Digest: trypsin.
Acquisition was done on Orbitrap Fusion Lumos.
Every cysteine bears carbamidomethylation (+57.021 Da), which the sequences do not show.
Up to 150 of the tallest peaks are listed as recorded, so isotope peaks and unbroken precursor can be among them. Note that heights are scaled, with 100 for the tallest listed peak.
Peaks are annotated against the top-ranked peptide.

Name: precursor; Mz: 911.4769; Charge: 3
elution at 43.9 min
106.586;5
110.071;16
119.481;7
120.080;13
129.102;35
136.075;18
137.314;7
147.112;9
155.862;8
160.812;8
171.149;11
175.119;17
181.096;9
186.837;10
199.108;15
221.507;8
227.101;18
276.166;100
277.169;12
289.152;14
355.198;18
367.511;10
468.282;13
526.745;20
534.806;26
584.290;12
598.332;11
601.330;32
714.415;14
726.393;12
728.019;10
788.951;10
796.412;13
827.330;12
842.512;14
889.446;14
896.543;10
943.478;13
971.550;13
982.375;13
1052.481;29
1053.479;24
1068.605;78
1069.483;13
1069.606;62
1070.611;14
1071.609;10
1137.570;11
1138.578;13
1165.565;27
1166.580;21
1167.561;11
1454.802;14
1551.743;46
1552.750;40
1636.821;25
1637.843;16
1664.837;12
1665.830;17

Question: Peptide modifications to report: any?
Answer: Yes, the peptide is modified: dioxidation on M8.

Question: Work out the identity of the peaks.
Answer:
175.119: y1+
276.166: y2+
601.330: y5+
714.415: y6+
842.512: y7+
971.550: y8+
1068.605: y9+
534.806: y9++
598.332: b5+
726.393: b6+
889.446: b7+
1052.481: b8+
526.745: b8++
1165.565: b9+
1551.743: b13+
1664.837: b14+
1137.570: a9+
199.108: int(PE-CO)
227.101: int(PE)
355.198: int(PEK)
468.282: int(IPEK)
136.075: immonium Y
277.169: y2+ iso1
1053.479: b8+ iso1
1069.606: y9+ iso1
1070.611: y9+ iso2
1071.609: y9+ iso3
1138.578: a9+ iso1
1552.750: b13+ iso1
1665.830: b14+ iso1

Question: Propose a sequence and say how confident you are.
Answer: INRVDQYM(diox)ILSGEIPEKLPLDTR [90%]

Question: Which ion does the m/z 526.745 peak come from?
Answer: The peak at m/z 526.745 is assigned to b8++, which represents the first 8 residues (INRVDQYM), charge 2+.

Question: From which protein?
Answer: Uncharacterized protein (PIOMA14_I_1943, A0A0S3ULU7), residues 104 to 126; the same sequence is also encoded elsewhere (other genes: 2).

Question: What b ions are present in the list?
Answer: b5, b6, b7, b8, b9, b13 and b14.

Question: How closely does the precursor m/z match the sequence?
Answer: A theoretical m/z of 911.4811 puts the error at -4.6 ppm.